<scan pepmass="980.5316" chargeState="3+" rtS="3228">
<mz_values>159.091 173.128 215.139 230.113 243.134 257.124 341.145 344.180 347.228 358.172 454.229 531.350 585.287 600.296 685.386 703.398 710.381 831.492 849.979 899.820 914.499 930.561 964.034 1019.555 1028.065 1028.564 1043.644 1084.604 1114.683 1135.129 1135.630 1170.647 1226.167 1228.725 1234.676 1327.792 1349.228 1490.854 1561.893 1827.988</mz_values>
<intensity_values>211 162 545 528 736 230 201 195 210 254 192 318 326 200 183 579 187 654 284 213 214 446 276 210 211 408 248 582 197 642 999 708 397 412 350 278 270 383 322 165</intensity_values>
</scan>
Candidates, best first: {"LETQQATLQVEHAYVNALVKGDLASLK": "firm, 99%"}
Molecular formula: C130H215N35O42
Monoisotopic mass: 2938.5764 Da
Error: -1.2 ppm
Backbone bonds with an ion: 21 of 26
Residues the ladder does not order: L1-E2, G21-D22, L23-A24, S25-K27
Labelled peaks: 347.228 is y3, 531.350 is y5, 703.398 is y7, 831.492 is y8, 930.561 is y9, 1043.644 is y10, 1114.683 is y11, 1228.725 is y12, 1327.792 is y13, 1490.854 is y14, 1561.893 is y15, 849.979 is y16^2, 1827.988 is y17, 914.499 is y17^2, 964.034 is y18^2, 1028.065 is y19^2, 1084.604 is y20^2, 1135.129 is y21^2, 1170.647 is y22^2, 1234.676 is y23^2, 1349.228 is y25^2, 899.820 is y25^3, 243.134 is b2, 344.180 is b3, 600.296 is b5, 685.386 is y7-H2O, 1019.555 is y19-NH3^2, 1226.167 is y23-NH3^2, 454.229 is b4-H2O, 215.139 is a2, 230.113 is int(TQ), 257.124 is int(QQ), 358.172 is int(TQQ), 1028.564 is y19^2 isotope, 1135.630 is y21^2 isotope

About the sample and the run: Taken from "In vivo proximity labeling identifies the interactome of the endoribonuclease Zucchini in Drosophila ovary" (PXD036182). The sample comes from Drosophila melanogaster. Sample conditions: material: ovary; genotype: transgenic Zucchini-TurboID; treatment: bait: Zucchini-TurboID; extract: streptavidin-enriched biotinylated peptides. Protein cleavage by trypsin. MS instrument: Orbitrap Eclipse | fragmentation: HCD.